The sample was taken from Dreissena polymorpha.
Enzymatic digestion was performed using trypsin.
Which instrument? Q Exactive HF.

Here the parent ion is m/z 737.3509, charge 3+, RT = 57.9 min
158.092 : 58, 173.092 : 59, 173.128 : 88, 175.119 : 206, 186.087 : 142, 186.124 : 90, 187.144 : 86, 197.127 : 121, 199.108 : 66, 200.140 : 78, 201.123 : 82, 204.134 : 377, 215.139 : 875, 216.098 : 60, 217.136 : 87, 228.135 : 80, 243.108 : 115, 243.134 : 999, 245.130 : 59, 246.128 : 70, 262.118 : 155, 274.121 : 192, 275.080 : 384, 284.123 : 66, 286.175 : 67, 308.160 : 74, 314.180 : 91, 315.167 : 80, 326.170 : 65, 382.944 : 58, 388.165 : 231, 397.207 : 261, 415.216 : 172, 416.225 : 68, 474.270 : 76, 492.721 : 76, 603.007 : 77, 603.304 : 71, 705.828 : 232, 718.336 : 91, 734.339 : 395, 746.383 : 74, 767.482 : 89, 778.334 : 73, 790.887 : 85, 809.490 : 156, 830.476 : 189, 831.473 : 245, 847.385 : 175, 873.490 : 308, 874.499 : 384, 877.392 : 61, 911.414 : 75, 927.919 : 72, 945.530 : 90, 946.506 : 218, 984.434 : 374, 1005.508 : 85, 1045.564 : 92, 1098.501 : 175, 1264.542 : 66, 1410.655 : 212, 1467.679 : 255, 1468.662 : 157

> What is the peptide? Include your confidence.
IEIC(cam)NLGPESLHEDEAAQGK
Certainty: firm, 99%
Could also be: none found

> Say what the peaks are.
ion	m/z
b2	243.134
a2	215.139
y14 2+	734.339
internal C(cam)N	275.080
y2	204.134
y9	984.434
internal LGPE	397.207
y14	1467.679
y13 2+	705.828
internal IC(cam)N	388.165
y13	1410.655
internal IC(cam)	274.121
y8	847.385
internal QG	186.087
y3-H2O	314.180
y7	718.336
y2-H2O	186.124
internal SL-CO	173.128
y15 2+	790.887
internal SL	201.123
y3-NH3	315.167
internal NL	228.135
internal NL-CO	200.140
y9 2+	492.721
y5	474.270
y17 2+	927.919
y6	603.304
internal IC(cam)-CO	246.128
internal GPE	284.123
internal QG-CO	158.092

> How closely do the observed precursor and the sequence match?
The calculated m/z equals 737.3513; accordingly, the error equals -0.6 ppm.

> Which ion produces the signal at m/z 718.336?
You are looking at y7 at m/z 718.336, which corresponds to the last 7 residues (DEAAQGK), charge 1+.